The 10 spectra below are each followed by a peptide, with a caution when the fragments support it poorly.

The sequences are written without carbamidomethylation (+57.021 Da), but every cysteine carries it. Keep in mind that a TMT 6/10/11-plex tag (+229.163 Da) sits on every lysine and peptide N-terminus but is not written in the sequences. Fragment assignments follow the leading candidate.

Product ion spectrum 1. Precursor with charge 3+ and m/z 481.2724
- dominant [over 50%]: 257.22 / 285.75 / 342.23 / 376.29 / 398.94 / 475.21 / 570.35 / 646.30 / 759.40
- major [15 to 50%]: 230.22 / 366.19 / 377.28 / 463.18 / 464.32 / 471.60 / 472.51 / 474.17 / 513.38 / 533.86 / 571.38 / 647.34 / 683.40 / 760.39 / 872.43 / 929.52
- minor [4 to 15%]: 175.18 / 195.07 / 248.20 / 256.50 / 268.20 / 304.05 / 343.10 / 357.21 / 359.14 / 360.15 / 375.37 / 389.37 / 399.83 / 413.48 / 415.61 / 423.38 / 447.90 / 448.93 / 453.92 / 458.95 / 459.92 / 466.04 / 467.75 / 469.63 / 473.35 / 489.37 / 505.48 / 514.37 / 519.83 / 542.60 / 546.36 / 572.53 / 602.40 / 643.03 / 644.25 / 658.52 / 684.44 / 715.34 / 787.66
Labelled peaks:
- 376.29: y1 +K
- 513.38: y2 +H
- 257.22: y2++
- 570.35: y3 +G
- 285.75: y3++
- 683.40: y4 +L
- 342.23: y4++
- 398.94: y5++ +I
- 542.60: y8++ +DGN(+0.98)
- 359.14: b1 +E
- 474.17: b2 +D
- 646.30: b4 +GN(+0.98)
- 759.40: b5 +I
- 872.43: b6 +L
- 929.52: b7 +G
- 475.21: precursor-H2O+++
- 377.28: y1 13C
- 514.37: y2 13C
- 571.38: y3 13C
- 647.34: b4 13C
- 684.44: y4 13C
- 760.39: b5 13C
Possible sequences: {"EDGN(+0.98)ILGHK": "confident, 98%"}
Precursor error: -1.7 ppm; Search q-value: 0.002; Protein match: Green fluorescent protein (GFP, P42212); Residues: 132-140; Species: Aequorea victoria; Residues the ladder does not order: G3-N4

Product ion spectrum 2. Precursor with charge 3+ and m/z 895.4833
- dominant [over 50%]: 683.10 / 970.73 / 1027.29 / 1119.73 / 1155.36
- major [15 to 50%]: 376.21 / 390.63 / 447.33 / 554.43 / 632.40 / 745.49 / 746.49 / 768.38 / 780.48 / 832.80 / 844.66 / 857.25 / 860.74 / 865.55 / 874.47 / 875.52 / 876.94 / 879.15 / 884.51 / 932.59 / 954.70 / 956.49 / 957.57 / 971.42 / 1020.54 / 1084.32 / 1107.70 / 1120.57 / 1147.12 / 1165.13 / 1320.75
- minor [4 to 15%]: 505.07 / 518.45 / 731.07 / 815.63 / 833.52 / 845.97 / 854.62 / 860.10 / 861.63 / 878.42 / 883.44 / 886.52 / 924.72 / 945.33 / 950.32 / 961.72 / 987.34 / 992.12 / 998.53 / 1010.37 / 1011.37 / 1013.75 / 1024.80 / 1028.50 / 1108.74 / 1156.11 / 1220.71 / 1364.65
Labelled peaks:
- 376.21: y1 +K
- 447.33: y2 +A
- 518.45: y3 +A
- 632.40: y4 +N
- 745.49: y5 +I
- 1020.54: y7 +QF
- 1320.75: y10 +GNE
- 1010.37: y16++
- 1364.65: b10
- 683.10: b10++
- 768.38: b12++ +GN
- 832.80: b13++ +E
- 970.73: b15++ +QF
- 1027.29: b16++ +I
- 1084.32: b17++ +N
- 1119.73: b18++ +A
- 1155.36: b19++ +A
- 874.47: y6-H2O
- 961.72: b15-H2O++
- 746.49: y5 13C
- 875.52: y6-H2O 13C
Possible sequences: {"LGEHN(+0.98)IEVLEGNEQFINAAK": "possible, 45%"}

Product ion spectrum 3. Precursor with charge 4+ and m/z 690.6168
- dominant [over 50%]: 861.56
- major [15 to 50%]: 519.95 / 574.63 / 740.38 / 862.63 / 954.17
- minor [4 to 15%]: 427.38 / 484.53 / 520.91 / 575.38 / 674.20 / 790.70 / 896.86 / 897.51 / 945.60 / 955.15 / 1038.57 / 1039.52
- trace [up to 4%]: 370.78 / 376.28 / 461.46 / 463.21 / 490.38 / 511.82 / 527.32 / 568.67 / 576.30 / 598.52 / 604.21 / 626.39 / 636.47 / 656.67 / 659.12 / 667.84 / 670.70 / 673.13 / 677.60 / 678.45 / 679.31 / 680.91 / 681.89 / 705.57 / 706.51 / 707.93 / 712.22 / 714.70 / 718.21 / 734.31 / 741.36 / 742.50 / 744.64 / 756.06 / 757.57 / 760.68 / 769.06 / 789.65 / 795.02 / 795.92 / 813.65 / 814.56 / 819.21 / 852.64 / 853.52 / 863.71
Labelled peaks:
- 376.28: y1 +K
- 861.56: y13++
- 574.63: y13+++
- 954.17: y15++ +NA
- 527.32: b3 +APE
- 626.39: b4 +V
- 740.38: b5 +N
- 427.38: b6++ +L
- 1038.57: b8 +NA
- 519.95: b8++
- 741.36: b5 13C
Possible sequences: {"APEVNLNAPDVDVHGPDWN(+0.98)LK": "likely, 80%"}

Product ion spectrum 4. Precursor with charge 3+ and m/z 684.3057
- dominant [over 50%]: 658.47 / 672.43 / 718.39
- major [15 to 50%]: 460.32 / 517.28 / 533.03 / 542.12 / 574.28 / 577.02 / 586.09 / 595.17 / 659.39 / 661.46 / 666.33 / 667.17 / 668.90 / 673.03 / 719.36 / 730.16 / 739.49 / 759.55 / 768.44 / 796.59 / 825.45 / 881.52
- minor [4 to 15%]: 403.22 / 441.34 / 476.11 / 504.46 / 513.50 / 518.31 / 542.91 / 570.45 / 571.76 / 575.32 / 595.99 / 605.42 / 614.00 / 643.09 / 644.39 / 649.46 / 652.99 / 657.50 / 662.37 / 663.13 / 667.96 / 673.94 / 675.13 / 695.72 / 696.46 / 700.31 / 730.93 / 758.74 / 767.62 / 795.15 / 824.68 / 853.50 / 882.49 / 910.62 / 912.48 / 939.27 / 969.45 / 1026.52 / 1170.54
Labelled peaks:
- 403.22: y5
- 460.32: y6 +G
- 517.28: y7 +G
- 574.28: y8 +G
- 661.46: y9 +S
- 718.39: y10 +G
- 881.52: y11 +Y
- 441.34: y11++
- 513.50: y13++ +GS
- 570.45: y15++ +GG
- 614.00: y16++ +S
- 767.62: y19++ +SYG
- 605.42: b5
- 768.44: b6 +Y
- 825.45: b7 +G
- 912.48: b8 +S
- 969.45: b9 +G
- 1026.52: b10 +G
- 1170.54: b12 +GS
- 586.09: b12++
- 739.49: b15++ +YGS
- 796.59: b17++ +GG
- 853.50: b19++ +GG
- 910.62: b21++ +GG
- 577.02: b12-H2O++
- 658.47: b13-H2O++
- 575.32: y8 13C
- 662.37: y9 13C
- 719.36: y10 13C
- 882.49: y11 13C
Possible sequences: {"SGGSSYGSGGGSYGSGGGGGGGR": "confident, 99%"}
Precursor error: +0.7 ppm; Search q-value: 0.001; Protein match: Keratin, type II cytoskeletal 1 (KRT1, P04264); Residues: 527-549; Species: Homo sapiens; Specificity: one end was not made by the enzyme; Residues the ladder does not order: S1-S4, G11-S12, G22-R23

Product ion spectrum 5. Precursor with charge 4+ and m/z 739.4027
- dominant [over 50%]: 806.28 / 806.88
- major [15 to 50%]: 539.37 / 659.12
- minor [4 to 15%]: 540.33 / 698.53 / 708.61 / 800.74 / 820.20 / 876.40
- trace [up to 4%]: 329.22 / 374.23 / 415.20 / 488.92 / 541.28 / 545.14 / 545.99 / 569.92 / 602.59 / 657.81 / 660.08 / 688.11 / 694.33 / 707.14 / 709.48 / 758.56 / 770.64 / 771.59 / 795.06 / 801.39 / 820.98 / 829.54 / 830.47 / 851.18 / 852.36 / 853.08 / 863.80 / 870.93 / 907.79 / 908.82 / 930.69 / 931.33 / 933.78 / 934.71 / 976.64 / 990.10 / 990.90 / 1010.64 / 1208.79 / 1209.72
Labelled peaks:
- 329.22: y2 +YF
- 539.37: y4 +PL
- 770.64: y10++
- 820.20: y11++ +V
- 933.78: y13++ +NL
- 829.54: b6
- 976.64: b7 +F
- 488.92: b7++
- 659.12: b10++ +LNL
- 708.61: b11++ +V
- 374.23: a2
- 540.33: y4 13C
- 830.47: b6 13C
Possible sequences: {"GDLENAFLNLVQCIQNKPLYF": "probable, 90%"}
Precursor error: +1.3 ppm; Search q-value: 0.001; Protein match: Annexin A2 (ANXA2, P07355); Residues: 250-270; Species: Homo sapiens; Specificity: one end was not made by the enzyme; Residues the ladder does not order: G1-A6, N9-L10, Q12-K17, P18-L19, Y20-F21

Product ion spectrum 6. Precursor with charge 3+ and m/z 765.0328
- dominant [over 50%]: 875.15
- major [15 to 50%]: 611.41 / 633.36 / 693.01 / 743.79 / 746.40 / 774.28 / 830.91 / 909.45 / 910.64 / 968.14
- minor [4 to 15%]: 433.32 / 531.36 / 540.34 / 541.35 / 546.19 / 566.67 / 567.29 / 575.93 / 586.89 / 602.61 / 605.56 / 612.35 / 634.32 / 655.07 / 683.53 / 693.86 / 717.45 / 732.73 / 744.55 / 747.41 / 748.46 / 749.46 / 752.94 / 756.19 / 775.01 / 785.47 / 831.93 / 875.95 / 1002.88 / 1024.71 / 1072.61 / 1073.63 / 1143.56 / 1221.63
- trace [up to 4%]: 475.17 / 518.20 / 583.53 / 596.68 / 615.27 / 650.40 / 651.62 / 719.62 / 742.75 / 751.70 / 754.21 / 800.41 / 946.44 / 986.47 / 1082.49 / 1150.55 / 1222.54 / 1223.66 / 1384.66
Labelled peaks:
- 518.20: y4
- 633.36: y5 +N(+0.98)
- 746.40: y6 +L
- 909.45: y7 +Y
- 1072.61: y8 +Y
- 1143.56: y9 +A
- 968.14: y16++
- 650.40: b3 +EYQ
- 1150.55: b8
- 575.93: b8++
- 1221.63: b9 +A
- 611.41: b9++
- 1384.66: b10 +Y
- 693.01: b10++
- 774.28: b11++ +Y
- 830.91: b12++ +L
- 615.27: y5-H2O
- 566.67: b8-H2O++
- 634.32: y5 13C
- 747.41: y6 13C
- 1073.63: y8 13C
- 1222.54: b9 13C
Possible sequences: {"EYQLNDSAAYYLN(+0.98)DLDR": "probable, 95%"}
Precursor error: +0.7 ppm; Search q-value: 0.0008; Residues the ladder does not order: Y2-Q3, L4-A8, D14-R17

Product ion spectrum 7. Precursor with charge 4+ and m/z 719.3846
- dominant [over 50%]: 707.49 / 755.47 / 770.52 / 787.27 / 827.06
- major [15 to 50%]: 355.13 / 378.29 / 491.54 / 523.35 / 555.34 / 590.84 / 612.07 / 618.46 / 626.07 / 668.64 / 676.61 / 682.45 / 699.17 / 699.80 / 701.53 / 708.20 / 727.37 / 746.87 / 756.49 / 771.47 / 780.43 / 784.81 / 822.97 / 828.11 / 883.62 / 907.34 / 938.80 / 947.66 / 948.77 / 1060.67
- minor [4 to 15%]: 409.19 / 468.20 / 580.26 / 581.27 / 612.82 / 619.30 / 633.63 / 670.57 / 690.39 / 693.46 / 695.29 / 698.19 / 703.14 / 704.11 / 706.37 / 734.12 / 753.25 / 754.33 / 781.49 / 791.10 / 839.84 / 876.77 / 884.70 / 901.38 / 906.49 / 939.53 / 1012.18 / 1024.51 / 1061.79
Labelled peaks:
- 409.19: y3 +YAR
- 523.35: y4 +N
- 780.43: y7 +AAN(+0.98)
- 1024.51: y9 +ED
- 770.52: y12++ +TGK
- 827.06: y13++ +I
- 883.62: y14++ +L
- 947.66: y15++ +Q
- 1012.18: y16++ +E
- 1060.67: y17++ +P
- 707.49: y17+++
- 618.46: b3 +QLF
- 755.47: b4 +H
- 378.29: b4++
- 491.54: b6++ +PE
- 555.34: b7++ +Q
- 612.07: b8++ +L
- 668.64: b9++ +I
- 699.17: b14+++
- 619.30: b3 13C
- 756.49: b4 13C
- 781.49: y7 13C
Possible sequences: {"QLFHPEQLITGKEDAAN(+0.98)NYAR": "possible, 50%", "QLFHPEQLITGKEDAANN(+0.98)YAR": "unlikely, 15%"}
These differ only in where the modification sits.

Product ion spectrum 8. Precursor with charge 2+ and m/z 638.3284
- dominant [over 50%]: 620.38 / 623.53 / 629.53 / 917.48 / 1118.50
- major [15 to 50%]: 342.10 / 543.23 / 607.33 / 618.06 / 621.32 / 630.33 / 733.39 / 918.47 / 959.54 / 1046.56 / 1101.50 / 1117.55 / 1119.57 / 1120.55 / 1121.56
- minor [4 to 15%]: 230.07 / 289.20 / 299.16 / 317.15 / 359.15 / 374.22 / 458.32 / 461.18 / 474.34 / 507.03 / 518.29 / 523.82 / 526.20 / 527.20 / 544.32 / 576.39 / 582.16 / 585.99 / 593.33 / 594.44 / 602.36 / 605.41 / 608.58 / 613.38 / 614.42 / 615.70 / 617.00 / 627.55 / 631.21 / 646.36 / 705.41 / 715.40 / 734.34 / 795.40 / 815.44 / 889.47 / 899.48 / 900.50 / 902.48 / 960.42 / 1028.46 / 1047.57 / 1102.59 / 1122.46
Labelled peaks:
- 359.15: y3 +PSR
- 543.23: y5 +PS
- 630.33: y6 +S
- 815.44: y8 +GQ
- 902.48: y9 +S
- 959.54: y10 +G
- 317.15: b1 +S
- 374.22: b2 +G
- 461.18: b3 +S
- 518.29: b4 +G
- 646.36: b5 +Q
- 733.39: b6 +S
- 917.48: b8 +PS
- 1101.50: b10 +PS
- 342.10: y3-NH3
- 715.40: b6-H2O
- 899.48: b8-H2O
- 900.50: b8-NH3
- 289.20: a1
- 705.41: a6
- 889.47: a8
- 629.53: precursor-H2O++
- 544.32: y5 13C
- 631.21: y6 13C
- 734.34: b6 13C
- 918.47: b8 13C
- 960.42: y10 13C
- 1102.59: b10 13C
Possible sequences: {"SGSGQSPSPSR": "confident, 99%"}
Precursor error: +0.4 ppm; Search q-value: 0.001; Protein match: Hornerin (HRNR, Q86YZ3); Species: Homo sapiens; Specificity: one end was not made by the enzyme; Residues the ladder does not order: P7-S8, P9-S10

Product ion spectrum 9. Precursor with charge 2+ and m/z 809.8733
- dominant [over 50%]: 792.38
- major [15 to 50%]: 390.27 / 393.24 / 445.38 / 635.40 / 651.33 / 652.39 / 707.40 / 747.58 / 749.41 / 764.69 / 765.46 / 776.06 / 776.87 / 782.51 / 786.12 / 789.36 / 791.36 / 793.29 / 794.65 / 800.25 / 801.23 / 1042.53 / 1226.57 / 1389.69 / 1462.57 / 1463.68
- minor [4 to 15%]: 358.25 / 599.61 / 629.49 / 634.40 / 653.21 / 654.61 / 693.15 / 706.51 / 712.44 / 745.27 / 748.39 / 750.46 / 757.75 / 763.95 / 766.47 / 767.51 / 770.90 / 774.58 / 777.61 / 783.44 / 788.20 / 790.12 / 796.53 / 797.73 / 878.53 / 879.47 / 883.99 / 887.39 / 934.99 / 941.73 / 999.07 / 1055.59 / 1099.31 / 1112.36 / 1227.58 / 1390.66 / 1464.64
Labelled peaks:
- 1055.59: y13
- 1112.36: y14 +G
- 1226.57: y16 +GG
- 393.24: b1 +Y
- 765.46: b7
- 1042.53: b10 +GGY
- 1099.31: b11 +G
- 766.47: b7 13C
- 1227.58: y16 13C
Possible sequences: {"YGGGGSGGGYGGGSGSR": "probable, 85%"}
Precursor error: -0.9 ppm; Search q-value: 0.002; Protein match: Keratin, type I cytoskeletal 9 (KRT9, P35527); Residues: 497-513; Species: Homo sapiens; Specificity: one end was not made by the enzyme; Residues the ladder does not order: G5-G7, G8-Y10, G12-R17

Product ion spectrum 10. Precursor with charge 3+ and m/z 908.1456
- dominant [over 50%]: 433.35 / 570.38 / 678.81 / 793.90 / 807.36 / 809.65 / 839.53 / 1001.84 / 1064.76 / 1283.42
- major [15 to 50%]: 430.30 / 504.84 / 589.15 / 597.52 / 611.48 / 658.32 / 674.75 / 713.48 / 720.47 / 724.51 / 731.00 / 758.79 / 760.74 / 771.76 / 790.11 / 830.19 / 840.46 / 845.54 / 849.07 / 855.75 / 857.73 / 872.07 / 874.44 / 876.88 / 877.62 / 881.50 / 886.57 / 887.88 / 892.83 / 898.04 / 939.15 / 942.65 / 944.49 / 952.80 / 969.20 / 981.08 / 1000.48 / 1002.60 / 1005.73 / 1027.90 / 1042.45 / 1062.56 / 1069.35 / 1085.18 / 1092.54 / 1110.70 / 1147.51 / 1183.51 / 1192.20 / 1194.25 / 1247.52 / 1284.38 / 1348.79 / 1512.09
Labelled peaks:
- 433.35: y2 +GK
- 570.38: y3 +H
- 1348.79: y10
- 504.84: y11+++ +Y
- 807.36: y12++ +T
- 857.73: y13++ +T
- 942.65: y15++ +LG
- 1000.48: y16++ +D
- 1085.18: y18++ +GI
- 611.48: b5
- 724.51: b6 +I
- 839.53: b7 +D
- 952.80: b8 +L
- 1110.70: b10 +GT
- 939.15: b17++
- 1092.54: b10-H2O
- 597.52: b11-H2O++
- 840.46: b7 13C
Possible sequences: {"GPAVGIDLGTTYSCVGVFQ(+0.98)HGK": "possible, 45%"}

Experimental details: The origin of the sample is Homo sapiens. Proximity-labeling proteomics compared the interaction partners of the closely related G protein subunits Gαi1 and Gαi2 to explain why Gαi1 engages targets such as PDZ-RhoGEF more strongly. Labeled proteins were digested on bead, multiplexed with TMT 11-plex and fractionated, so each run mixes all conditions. Enzymatic digestion was performed using trypsin. Peptides were fragmented with CID and the spectra were recorded on Orbitrap Fusion. MS2 resolution: low (0.5 m/z tolerance).